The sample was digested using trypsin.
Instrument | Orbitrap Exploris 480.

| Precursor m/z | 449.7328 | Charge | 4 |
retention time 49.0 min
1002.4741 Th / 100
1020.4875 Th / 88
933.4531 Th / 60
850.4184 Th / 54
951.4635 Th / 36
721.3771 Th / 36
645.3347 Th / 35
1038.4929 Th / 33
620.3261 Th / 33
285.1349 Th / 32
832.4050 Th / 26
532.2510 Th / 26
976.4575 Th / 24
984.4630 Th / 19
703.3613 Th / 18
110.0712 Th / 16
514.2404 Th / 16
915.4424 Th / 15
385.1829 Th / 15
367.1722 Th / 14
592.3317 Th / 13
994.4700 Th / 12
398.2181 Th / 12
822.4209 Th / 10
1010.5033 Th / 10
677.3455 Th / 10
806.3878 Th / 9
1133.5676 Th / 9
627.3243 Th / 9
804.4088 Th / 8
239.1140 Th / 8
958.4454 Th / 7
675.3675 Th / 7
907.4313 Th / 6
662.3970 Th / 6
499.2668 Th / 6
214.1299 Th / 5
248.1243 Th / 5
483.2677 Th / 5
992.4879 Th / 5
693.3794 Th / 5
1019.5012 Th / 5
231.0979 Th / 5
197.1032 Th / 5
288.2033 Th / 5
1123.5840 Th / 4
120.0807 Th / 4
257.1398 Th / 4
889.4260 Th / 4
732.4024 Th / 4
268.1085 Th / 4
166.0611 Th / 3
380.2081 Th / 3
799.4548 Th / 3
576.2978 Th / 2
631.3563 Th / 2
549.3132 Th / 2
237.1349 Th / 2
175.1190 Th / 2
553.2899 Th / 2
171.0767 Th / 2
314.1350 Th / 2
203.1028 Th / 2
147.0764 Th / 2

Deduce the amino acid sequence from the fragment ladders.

At charge 4+, a precursor m/z of 449.7328 gives a neutral mass of 1794.902 Da.

Take water plus a proton (19.018) as the start and read the y series from the C-terminus:
y1 147.0764: +128.0586 = Q
y2 248.1243: +101.0479 = T
y3 385.1829: +137.0586 = H
y4 532.2510: +147.0681 = F
y5 645.3347: +113.0837 = L/I
Going from the last y ion to the whole peptide (MH+): 1150.57 = residues not identified by this step

b ions, from the N-terminus, starting at a proton (1.007):
b2 214.1299: +213.1226 = a gap that fits G + R, or N + V (order open)
b? 483.2677: +269.1378 = residues not identified by this step
b? 620.3261: +137.0584 = H
b? 721.3771: +101.0510 = T
b? 850.4184: +129.0413 = E
b? 951.4635: +101.0451 = T
b? 1038.4929: +87.0294 = S

b 1038.4929 plus y 645.3347 differs from the neutral mass plus two protons by 113.09 = L/I

Sequence with mass gaps: {213.1226}{269.1378}HTETSLLFHTQ. Leu and Ile weigh the same, so both are written L.

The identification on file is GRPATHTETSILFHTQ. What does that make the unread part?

213.1226: GR, 213.123 by calculation
269.1378: PAT, 269.138 by calculation
Whole peptide: calculated 1794.901 Da, measured 1794.902.

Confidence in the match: 99%
Fragment ions:
mz,ion
147.0764,y1 +Q
248.1243,y2 +T
385.1829,y3 +H
532.2510,y4 +F
645.3347,y5 +L
214.1299,b2 +GR
483.2677,b5 +PAT
620.3261,b6 +H
721.3771,b7 +T
850.4184,b8 +E
951.4635,b9 +T
1038.4929,b10 +S
576.2978,b11++ +I
231.0979,y2-NH3
367.1722,y3-H2O
514.2404,y4-H2O
627.3243,y5-H2O
197.1032,b2-NH3
703.3613,b7-H2O
832.4050,b8-H2O
933.4531,b9-H2O
1020.4875,b10-H2O
1133.5676,b11-H2O
592.3317,a6
693.3794,a7
822.4209,a8
1010.5033,a10
239.1140,TH internal
257.1398,FH-CO internal
285.1349,FH internal
398.2181,LFH internal
499.2668,LFHT internal
110.0712,Imm-H
120.0807,Imm-F